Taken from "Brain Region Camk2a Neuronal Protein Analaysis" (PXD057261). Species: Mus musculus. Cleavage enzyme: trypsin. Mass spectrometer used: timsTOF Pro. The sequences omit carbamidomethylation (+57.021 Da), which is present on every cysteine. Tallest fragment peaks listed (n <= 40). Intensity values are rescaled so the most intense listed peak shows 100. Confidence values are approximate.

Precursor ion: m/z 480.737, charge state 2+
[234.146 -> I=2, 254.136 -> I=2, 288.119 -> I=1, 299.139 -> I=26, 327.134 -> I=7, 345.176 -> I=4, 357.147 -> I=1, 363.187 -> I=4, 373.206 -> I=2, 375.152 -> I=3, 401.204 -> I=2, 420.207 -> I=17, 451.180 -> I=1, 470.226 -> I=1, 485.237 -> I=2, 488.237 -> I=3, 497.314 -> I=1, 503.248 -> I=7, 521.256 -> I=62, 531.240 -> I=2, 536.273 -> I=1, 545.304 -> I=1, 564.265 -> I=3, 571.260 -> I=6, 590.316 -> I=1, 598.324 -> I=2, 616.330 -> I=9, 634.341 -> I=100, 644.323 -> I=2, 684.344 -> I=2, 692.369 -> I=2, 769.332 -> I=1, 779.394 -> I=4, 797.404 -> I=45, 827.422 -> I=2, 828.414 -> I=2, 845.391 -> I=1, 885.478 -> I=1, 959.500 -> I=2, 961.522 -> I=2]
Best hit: YYITGESK [secure, 99%]
PTMs: none
Elemental formula: C44H65N9O15
Theoretical neutral mass: 959.4600 Da
Intensity explained: 86%
Bonds covered: 6 of 7
Protein match: Heat shock protein HSP 90-beta (Hsp90ab1, P11499)
Protein positions: 484-491
Species: Mus musculus
Precursor neutral mass: 959.459 Da
Peptide ends: one end was not made by the enzyme
Residues whose order the peaks leave open: S7-K8
Fragment ions:
634.34: y6
521.26: y5
797.40: y7
299.14: a2
420.21: y4
616.33: y6-H2O
327.13: b2
503.25: y5-H2O
345.18: y3-H2O
779.39: y7-H2O
363.19: y3
375.15: int. TGES
234.15: y2
401.20: int. ITGE
288.12: int. TGE